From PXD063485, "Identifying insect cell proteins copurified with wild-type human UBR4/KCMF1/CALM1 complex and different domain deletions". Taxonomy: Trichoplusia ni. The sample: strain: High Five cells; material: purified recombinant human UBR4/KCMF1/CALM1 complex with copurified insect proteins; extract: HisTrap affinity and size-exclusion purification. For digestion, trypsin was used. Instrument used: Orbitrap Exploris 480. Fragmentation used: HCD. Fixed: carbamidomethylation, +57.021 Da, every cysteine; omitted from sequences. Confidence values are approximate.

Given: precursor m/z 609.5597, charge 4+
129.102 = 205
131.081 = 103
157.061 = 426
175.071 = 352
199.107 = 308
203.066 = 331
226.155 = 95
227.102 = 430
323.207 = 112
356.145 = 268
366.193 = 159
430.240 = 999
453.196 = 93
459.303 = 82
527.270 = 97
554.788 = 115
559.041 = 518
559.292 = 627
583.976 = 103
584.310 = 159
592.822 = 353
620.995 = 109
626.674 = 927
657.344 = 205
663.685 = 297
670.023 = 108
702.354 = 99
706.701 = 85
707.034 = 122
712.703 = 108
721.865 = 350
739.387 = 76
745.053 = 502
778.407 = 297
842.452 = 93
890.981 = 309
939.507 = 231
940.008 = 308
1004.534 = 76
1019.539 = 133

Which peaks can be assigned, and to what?
129.10 y1-H2O, 175.07 a2, 199.11 internal PE-CO, 203.07 b2, 226.16 internal PK, 227.10 internal PE, 323.21 internal PPK, 356.15 internal PEE, 430.24 y7²⁺, 453.20 internal PEEP, 459.30 y4, 559.04 y19⁴⁺, 559.29 y19⁴⁺+i, 584.31 y10-NH3²⁺, 592.82 y10²⁺, 626.67 y16³⁺, 657.34 y11²⁺, 712.70 y18³⁺, 721.87 y12²⁺, 745.05 y19³⁺, 778.41 y13²⁺, 842.45 y14²⁺, 890.98 y15²⁺, 939.51 y16²⁺, 940.01 y16²⁺+i

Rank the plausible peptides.
SDPEEPPKLEEPLDERDGRVK [99%]